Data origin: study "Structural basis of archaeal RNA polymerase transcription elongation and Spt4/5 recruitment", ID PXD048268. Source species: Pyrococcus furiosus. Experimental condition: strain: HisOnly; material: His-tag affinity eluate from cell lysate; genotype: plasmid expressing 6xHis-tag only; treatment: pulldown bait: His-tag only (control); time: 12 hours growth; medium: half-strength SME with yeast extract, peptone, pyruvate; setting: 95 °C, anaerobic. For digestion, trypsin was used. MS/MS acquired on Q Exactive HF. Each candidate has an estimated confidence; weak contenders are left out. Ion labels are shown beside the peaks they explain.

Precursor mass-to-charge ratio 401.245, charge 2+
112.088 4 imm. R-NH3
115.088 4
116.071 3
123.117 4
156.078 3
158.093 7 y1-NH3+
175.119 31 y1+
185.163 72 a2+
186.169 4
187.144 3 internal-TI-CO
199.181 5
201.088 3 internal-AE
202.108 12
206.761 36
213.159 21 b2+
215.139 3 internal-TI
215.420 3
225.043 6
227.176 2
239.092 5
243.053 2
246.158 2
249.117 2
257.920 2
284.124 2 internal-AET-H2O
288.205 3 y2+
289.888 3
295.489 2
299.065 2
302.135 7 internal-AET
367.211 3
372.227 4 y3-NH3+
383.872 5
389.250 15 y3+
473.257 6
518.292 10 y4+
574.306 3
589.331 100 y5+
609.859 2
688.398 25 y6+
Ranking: {"IVAETIR": 0.99}
Mods: none
Molecular formula: C35H64N10O11
Calculated mass: 800.4756 Da
Matched intensity: 72%
Cleavages seen: 6 of 6
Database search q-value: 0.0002
From protein: Thermosome subunit (PFDSM3638_09940, A0A5C0XS07)
Position in protein: 34-40
Protein's organism: Pyrococcus furiosus
Neutral mass: 800.475 Da